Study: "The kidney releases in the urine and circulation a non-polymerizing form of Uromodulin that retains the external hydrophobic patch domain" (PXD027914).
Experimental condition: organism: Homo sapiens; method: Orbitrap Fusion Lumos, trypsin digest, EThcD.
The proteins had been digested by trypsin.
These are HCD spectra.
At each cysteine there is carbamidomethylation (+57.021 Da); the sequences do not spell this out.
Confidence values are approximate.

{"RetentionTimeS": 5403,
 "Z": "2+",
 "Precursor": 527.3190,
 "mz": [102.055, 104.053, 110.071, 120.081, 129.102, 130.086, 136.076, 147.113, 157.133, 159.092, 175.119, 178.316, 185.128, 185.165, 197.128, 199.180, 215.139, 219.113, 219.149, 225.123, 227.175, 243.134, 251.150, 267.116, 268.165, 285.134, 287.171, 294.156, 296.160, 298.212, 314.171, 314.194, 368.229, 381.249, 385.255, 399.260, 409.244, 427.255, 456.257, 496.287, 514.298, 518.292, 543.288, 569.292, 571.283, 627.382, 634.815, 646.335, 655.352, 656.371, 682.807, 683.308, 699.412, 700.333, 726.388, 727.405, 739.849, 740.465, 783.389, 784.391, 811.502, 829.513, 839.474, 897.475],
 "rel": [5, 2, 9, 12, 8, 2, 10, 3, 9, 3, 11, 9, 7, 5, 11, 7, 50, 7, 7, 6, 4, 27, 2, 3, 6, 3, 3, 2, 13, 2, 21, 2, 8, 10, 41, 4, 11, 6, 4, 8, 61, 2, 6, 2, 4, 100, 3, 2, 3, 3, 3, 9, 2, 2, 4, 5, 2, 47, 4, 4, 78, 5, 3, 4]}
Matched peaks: y1 +R at 175.119 | y3 +PL at 385.255 | y4 +E at 514.298 | y5 +L at 627.382 | y5^2+ at 314.194 | y6 +I at 740.465 | y7 +A at 811.502 | b2 +EL at 243.134 | b3 +A at 314.171 | b4 +I at 427.255 | y3-17 at 368.229 | y4-18 at 496.287 | b2-18 at 225.123 | b3-18 at 296.160 | b4-18 at 409.244 | a1 at 102.055 | a2 at 215.139 | a4 at 399.260 | LA-28 internal at 157.133 | LA internal at 185.128 | IL-28 internal at 199.180 | IL internal at 227.175 | LAI internal at 298.212
Top hit: ELAILEPLR
Reliability: 0.70
Could also be: ELALIEPLR (0.25)